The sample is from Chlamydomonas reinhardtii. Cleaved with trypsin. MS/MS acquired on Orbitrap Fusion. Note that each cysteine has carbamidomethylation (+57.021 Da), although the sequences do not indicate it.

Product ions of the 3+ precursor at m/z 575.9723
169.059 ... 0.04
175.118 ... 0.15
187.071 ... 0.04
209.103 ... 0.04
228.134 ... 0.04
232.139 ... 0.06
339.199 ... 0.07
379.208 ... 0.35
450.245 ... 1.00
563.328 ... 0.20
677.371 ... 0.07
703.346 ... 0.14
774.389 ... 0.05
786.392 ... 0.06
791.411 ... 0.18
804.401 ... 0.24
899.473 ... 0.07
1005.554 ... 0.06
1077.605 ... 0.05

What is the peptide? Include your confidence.
1) EGVVQHATINNLAFGR | 99%

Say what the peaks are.
b2-H2O+: 169.059
y1+: 175.118
b2+: 187.071
internal-HA: 209.103
internal-VQ: 228.134
y2+: 232.139
y3+: 379.208
y4+: 450.245
y5+: 563.328
y6+: 677.371
b7-H2O+: 703.346
y7-NH3+: 774.389
y7+: 791.411
b8-H2O+: 804.401
y9+: 1005.554

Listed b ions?
b2.